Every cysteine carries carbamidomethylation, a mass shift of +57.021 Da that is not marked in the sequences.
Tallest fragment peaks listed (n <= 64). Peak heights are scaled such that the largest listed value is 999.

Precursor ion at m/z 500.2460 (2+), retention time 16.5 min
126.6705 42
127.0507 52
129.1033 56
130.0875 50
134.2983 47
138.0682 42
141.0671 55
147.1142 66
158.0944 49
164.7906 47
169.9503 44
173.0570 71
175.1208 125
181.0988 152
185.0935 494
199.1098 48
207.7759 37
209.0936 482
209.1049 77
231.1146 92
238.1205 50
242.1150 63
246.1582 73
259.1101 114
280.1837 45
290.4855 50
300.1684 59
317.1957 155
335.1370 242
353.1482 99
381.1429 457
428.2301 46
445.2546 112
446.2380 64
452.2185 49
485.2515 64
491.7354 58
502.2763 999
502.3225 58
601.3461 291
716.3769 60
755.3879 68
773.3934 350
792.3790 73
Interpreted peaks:
175.1208	y1 +R
246.1582	y2 +A
317.1957	y3 +A
445.2546	y4 +Q
502.2763	y5 +G
601.3461	y6 +V
716.3769	y7 +D
773.3934	y8 +G
158.0944	y1-NH3
300.1684	y3-NH3
428.2301	y4-NH3
485.2515	y5-NH3
755.3879	y8-H2O
209.0936	b2-H2O
381.1429	b4-H2O
199.1098	a2
491.7354	precursor-NH3^2+
173.0570	internal GD
Best hit: EPGDVGQAAR - 99%
Chemical formula: C40H66N14O16
Precursor mass error: -0.7 ppm
Explained intensity: 61%
Backbone bonds with an ion: 8 of 9
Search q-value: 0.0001
Protein: Transcription elongation factor B polypeptide 3-like isoform X1 (LOC113496831, A0A7E5VUI4)
Protein positions: 57-66
Species: Trichoplusia ni
Measured neutral mass: 998.477 Da
Residues the ladder does not order: E1-P2

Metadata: Taxon: Trichoplusia ni. Recorded for this sample: strain: High Five cells; material: purified recombinant human UBR4/KCMF1/CALM1 complex with copurified insect proteins; extract: HisTrap affinity and size-exclusion purification. The protease here was trypsin. Fragment spectra were generated by HCD and measured on Orbitrap Exploris 480.